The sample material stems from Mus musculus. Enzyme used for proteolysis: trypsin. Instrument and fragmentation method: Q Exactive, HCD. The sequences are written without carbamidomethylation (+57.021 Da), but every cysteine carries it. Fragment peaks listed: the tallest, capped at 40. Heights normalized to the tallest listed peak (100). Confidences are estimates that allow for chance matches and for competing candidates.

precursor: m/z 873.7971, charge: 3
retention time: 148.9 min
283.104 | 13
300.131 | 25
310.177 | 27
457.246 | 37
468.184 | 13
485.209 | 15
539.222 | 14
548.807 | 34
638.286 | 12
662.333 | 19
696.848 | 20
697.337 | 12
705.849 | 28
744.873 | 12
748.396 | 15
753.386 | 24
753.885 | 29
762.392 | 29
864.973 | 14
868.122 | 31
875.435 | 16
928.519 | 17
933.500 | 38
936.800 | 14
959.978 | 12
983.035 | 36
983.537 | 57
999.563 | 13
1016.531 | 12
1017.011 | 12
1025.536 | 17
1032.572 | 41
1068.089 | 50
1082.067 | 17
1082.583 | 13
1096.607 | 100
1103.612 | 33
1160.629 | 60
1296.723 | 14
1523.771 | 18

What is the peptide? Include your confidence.
1. NGQNAAVVHRFESLPAGSTLIFYK (prob. 99%)

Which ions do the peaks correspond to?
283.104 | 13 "b3-NH3"
300.131 | 25 "b3"
310.177 | 27 "y2"
457.246 | 37 "y3"
468.184 | 13 "b5-NH3"
485.209 | 15 "b5"
539.222 | 14 "b6-NH3"
548.807 | 34 "y10++"
638.286 | 12 "b7-NH3"
662.333 | 19 "b12++"
696.848 | 20 "b13-H2O++"
697.337 | 12 "b13-NH3++"
705.849 | 28 "b13++"
744.873 | 12 "unassigned"
748.396 | 15 "unassigned"
753.386 | 24 "b14-H2O++"
753.885 | 29 "b14-NH3++"
762.392 | 29 "b14++"
864.973 | 14 "y15++"
868.122 | 31 "precursor-NH3+++"
875.435 | 16 "unassigned"
928.519 | 17 "y8"
933.500 | 38 "y16++"
936.800 | 14 "unassigned"
959.978 | 12 "b19-H2O++"
983.035 | 36 "y17++"
983.537 | 57 "y17++ iso1"
999.563 | 13 "unassigned"
1016.531 | 12 "b20-H2O++"
1017.011 | 12 "b20-NH3++"
1025.536 | 17 "b20++"
1032.572 | 41 "y18++"
1068.089 | 50 "y19++"
1082.067 | 17 "b21++"
1082.583 | 13 "unassigned"
1096.607 | 100 "y10"
1103.612 | 33 "y20++"
1160.629 | 60 "y21++"
1296.723 | 14 "y12"
1523.771 | 18 "b14"

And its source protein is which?
Torsin-1A-interacting protein 1 (Tor1aip1, Q921T2), residues 483 to 506.